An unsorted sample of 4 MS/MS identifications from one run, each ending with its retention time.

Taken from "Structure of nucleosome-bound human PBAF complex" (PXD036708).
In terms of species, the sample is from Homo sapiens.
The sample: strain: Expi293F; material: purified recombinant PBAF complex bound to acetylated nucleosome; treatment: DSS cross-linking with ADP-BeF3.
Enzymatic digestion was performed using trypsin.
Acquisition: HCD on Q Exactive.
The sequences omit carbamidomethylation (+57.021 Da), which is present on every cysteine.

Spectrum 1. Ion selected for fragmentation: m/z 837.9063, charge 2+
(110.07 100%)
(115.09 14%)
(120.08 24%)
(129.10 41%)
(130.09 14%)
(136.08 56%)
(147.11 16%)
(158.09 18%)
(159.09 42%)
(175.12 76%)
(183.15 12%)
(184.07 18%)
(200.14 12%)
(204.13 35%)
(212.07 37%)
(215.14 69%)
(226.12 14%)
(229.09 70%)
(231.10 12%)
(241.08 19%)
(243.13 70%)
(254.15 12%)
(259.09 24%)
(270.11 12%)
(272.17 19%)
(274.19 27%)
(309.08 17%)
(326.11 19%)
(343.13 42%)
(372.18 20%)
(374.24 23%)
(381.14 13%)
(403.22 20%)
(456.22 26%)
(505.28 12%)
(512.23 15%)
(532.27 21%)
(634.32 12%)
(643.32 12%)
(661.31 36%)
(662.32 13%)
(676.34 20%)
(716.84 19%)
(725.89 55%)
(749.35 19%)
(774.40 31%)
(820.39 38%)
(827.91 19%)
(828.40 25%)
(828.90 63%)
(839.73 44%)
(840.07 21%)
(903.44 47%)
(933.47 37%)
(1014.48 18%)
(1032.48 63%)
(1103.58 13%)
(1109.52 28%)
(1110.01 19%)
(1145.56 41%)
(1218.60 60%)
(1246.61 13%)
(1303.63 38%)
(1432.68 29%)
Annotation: y1-NH3+ (158.09) | y1+ (175.12) | a2+ (215.14) | b2+ (243.13) | y2+ (274.19) | b3+ (372.18) | y3+ (403.22) | b5-H2O+ (512.23) | y4+ (532.27) | b6+ (643.32) | y5+ (661.31) | y12++ (716.84) | y6+ (774.40) | parent-H2O++ (828.90) | y7+ (903.44) | y8-H2O+ (1014.48) | y8+ (1032.48) | y9+ (1145.56) | y10+ (1246.61) | y11+ (1303.63) | y12+ (1432.68)
Leading candidate: IEEGTLEEIEEEVR (very high, 99%)
RT: 79.1 min

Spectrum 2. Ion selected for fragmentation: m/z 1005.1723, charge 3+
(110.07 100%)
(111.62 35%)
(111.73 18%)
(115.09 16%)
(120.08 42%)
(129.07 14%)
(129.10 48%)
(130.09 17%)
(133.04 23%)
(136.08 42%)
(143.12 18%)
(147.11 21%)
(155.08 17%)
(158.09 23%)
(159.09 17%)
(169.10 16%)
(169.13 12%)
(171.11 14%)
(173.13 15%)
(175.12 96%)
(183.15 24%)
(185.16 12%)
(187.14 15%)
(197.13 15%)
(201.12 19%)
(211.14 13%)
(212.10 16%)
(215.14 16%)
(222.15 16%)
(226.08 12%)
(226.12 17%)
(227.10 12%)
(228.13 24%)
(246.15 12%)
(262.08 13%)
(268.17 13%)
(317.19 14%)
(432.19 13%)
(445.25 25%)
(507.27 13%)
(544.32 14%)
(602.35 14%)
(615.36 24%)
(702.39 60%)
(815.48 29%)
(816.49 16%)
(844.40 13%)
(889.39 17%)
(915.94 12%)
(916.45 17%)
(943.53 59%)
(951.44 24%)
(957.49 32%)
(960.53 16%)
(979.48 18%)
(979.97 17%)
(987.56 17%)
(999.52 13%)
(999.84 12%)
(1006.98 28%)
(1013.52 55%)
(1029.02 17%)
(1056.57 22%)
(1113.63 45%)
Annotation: y1-NH3+ (158.09) | y1+ (175.12) | b2+ (228.13) | y2+ (246.15) | y3+ (317.19) | y4+ (445.25) | y5+ (544.32) | y6+ (615.36) | y7+ (702.39) | y8+ (815.48) | b8+ (844.40) | y9+ (943.53) | b9+ (957.49) | y19++ (979.48) | y20++ (1029.02) | b10+ (1056.57) | y11+ (1113.63)
Leading candidate: VQN[Deamidated]TSLEAIVQNASSDNQGIQLSAVQAAR (high, 85%)
RT: 96.9 min

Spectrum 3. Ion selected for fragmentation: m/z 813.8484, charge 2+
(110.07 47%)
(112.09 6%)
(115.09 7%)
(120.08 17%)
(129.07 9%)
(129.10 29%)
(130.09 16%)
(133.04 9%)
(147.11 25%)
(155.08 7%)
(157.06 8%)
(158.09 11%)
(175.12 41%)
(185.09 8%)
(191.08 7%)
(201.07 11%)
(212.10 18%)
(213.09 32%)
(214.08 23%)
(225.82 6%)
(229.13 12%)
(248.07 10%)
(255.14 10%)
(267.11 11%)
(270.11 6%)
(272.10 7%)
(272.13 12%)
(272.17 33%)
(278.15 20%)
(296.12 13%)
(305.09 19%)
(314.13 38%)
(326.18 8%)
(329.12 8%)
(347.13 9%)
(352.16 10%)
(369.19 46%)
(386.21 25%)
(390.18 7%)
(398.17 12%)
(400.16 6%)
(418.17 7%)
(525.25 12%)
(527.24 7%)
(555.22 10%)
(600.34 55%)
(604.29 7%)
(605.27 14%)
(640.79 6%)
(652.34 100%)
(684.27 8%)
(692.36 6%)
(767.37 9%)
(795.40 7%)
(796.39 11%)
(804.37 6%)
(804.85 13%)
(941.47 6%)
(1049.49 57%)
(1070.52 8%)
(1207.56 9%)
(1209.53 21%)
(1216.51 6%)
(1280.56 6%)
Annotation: imm(R-NH3) (112.09) | b2+ (129.07) | imm(C(cam)) (133.04) | y1-NH3+ (158.09) | y1+ (175.12) | y2-NH3+ (255.14) | internal-DPG (270.11) | y2+ (272.17) | b3-H2O+ (329.12) | b3+ (347.13) | a4+ (390.18) | internal-PGQD (398.17) | b4-H2O+ (400.16) | b4+ (418.17) | y10++ (525.25) | y11++ (605.27) | y12++ (640.79) | y6+ (652.34) | y7+ (767.37) | parent-H2O++ (804.85) | y10+ (1049.49) | y11+ (1209.53) | y12+ (1280.56)
Leading candidate: AGW[Dioxidation]ACPGQDPGPEPR (high, 90%)
RT: 37.9 min

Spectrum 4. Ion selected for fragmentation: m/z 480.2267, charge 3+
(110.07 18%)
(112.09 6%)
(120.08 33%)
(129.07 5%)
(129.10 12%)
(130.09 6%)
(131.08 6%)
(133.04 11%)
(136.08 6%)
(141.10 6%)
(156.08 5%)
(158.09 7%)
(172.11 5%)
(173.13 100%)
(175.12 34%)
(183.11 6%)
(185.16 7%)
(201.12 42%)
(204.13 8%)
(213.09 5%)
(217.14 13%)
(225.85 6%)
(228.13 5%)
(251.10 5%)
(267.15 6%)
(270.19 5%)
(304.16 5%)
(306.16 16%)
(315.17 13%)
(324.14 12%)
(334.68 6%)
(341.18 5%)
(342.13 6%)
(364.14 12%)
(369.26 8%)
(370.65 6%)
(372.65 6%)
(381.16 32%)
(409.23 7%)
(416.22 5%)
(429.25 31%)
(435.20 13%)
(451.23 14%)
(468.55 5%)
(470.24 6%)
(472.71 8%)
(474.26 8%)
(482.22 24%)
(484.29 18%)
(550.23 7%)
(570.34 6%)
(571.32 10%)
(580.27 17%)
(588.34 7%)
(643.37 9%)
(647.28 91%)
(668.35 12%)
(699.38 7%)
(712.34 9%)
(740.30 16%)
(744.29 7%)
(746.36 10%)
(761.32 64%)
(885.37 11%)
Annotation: imm(R-NH3) (112.09) | imm(F) (120.08) | imm(C(cam)) (133.04) | y1-NH3+ (158.09) | y1+ (175.12) | b2+ (270.19) | y2+ (304.16) | b6-H2O++ (341.18) | b3+ (369.26) | y5++ (370.65) | y3+ (451.23) | b4+ (484.29) | b5+ (571.32) | y4+ (580.27) | b6+ (699.38) | y5+ (740.30)
Leading candidate: RLVN[Deamidated]SQCEFER (very high, 98%)
RT: 23.6 min